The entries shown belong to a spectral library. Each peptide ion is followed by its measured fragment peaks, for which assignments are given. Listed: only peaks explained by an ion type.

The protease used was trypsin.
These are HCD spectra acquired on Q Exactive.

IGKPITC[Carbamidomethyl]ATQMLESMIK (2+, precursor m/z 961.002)
1622.799  405 y14 | 1412.660  411 y12
1311.614  224 y11 | 1151.582  194 y10
1080.545  253 y9 | 851.435  246 y7
811.903  174 y14^2 | 720.398  214 y6
607.313  344 y5 | 543.261  251 internal-PITC[Carbamidomethyl]A
509.345  280 b5 | 478.270  641 y4
472.222  183 internal-PITC[Carbamidomethyl] | 396.261  440 b4
391.238  203 y3 | 348.123  120 internal-ESM
339.240  166 internal-KPI | 333.123  232 internal-TC[Carbamidomethyl]A
315.112  126 internal-TC[Carbamidomethyl]A-H2O | 312.192  574 internal-PIT
299.208  520 b3 | 294.181  298 internal-PIT-H2O
260.197  641 y2 | 242.186  123 y2-H2O
171.113  116 b2 | 147.113  999 y1
133.043  122 C(cam) immonium
Posterior probability: 99%

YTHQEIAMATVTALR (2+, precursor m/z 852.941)
1303.705  559 y12 | 1286.683  180 y12-NH3
1285.696  78 y12-H2O | 1175.646  900 y11
1157.638  76 y11-H2O | 1046.603  706 y10
933.519  999 y9 | 862.482  490 y8
844.427  87 precursor-NH3^2 | 843.398  79 b7
772.361  142 b6 | 731.441  401 y7
721.386  472 y13^2 13C | 720.886  456 y13^2
660.404  218 y6 | 659.278  369 b5
643.347  85 y12-H2O^2 | 559.356  107 y5
530.236  360 b4 | 508.253  89 internal-HQEI
496.216  109 internal-THQE | 460.288  174 y4
402.177  602 b3 | 395.168  264 internal-HQE
384.167  442 b3-H2O | 377.157  289 internal-HQE-H2O
371.192  78 internal-QEI | 367.175  128 internal-THQ
359.240  97 y3 | 288.203  70 y2
271.177  85 y2-NH3 | 266.125  806 internal-HQ
258.108  140 internal-QE | 239.114  302 internal-TH
237.123  92 a2 | 221.103  102 internal-TH-H2O
175.119  451 y1 | 158.092  70 y1-NH3
Posterior probability: 99%

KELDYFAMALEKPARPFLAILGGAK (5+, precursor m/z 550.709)
796.391  174 b6 | 784.469  180 y15^2
719.947  86 y14^2 | 655.901  226 y13^2
649.319  496 b5 | 621.323  69 a5
486.257  363 b4 | 468.246  104 b4-H2O
445.276  357 y5 | 371.229  245 b3
353.218  90 b3-H2O | 332.193  999 y4
316.169  68 internal-MAL | 314.171  73 internal-ALE
275.172  305 y3 | 274.122  402 internal-AMA
258.145  297 b2 | 243.134  194 internal-EL
240.134  529 b2-H2O | 235.119  71 b4-NH3^2
229.118  63 internal-LD | 228.134  100 internal-LGG
219.113  108 internal-FA | 218.150  252 y2
215.139  167 internal-EL-CO | 203.085  792 internal-AM
201.123  96 y2-NH3 | 200.140  100 y2-H2O
191.118  198 internal-FA-CO
Posterior probability: 98%

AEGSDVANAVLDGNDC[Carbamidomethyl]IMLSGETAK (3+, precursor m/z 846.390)
1109.534  91 y10 | 949.503  228 y9
914.425  155 b10 | 897.403  81 b10-NH3
836.419  999 y8 | 815.352  238 b9
798.324  135 b9-NH3 | 744.316  103 b8
727.292  115 b8-NH3 | 726.303  89 b8-H2O
705.378  657 y7 | 630.275  106 b7
612.263  72 b7-H2O | 592.294  978 y6
574.285  105 y6-H2O | 559.237  142 b6
541.225  178 b6-H2O | 505.262  503 y5
460.168  122 b5 | 448.241  116 y4
442.157  158 b5-H2O | 402.126  236 internal-DGND
359.156  87 internal-GSDV | 356.194  101 internal-VANA
319.198  542 y3 | 288.119  82 internal-GET
287.099  244 internal-DGN | 286.140  92 internal-DVA
285.156  185 internal-VAN | 276.065  109 internal-DC[Carbamidomethyl]
274.122  104 internal-C[Carbamidomethyl]I | 274.104  136 internal-EGS
270.109  96 internal-GET-H2O | 258.108  79 b3
257.124  189 internal-ANA | 246.127  158 internal-C[Carbamidomethyl]I-CO
245.133  90 internal-IM | 229.118  128 internal-LD
218.150  254 y2 | 217.137  215 internal-IM-CO
201.123  124 y2-NH3 | 201.087  301 b2
187.072  77 internal-EG | 186.087  215 internal-AN
Posterior probability: 99%